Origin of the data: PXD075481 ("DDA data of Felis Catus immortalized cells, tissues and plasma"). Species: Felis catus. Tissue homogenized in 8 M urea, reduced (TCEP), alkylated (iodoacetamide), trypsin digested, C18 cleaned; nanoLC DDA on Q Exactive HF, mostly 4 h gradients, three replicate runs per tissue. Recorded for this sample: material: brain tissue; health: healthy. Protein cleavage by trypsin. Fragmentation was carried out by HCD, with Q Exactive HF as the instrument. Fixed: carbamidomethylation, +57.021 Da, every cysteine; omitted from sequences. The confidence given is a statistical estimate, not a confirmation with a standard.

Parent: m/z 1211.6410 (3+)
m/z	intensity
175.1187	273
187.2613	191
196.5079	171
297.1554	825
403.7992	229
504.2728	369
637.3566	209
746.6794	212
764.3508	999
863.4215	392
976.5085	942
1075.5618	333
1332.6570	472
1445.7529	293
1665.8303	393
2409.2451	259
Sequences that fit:
1) QLGNLGVLGITAPAQYGGSGLGYLEQVLVMEEISR - 90%
Precursor error: +2.5 ppm
Cleavages seen: 9 of 34
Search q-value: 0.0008
Species: Felis catus
Residues whose order the peaks leave open: Q1-L21, G22-Y23, E25-Q26, M30-E31, E32-S34
Peak labels: 764.35 y6; 976.51 y8; 297.16 int PAQ; 1332.66 y11; 1665.83 y14; 863.42 y7; 504.27 y4; 1075.56 y9; 1445.75 y12; 175.12 y1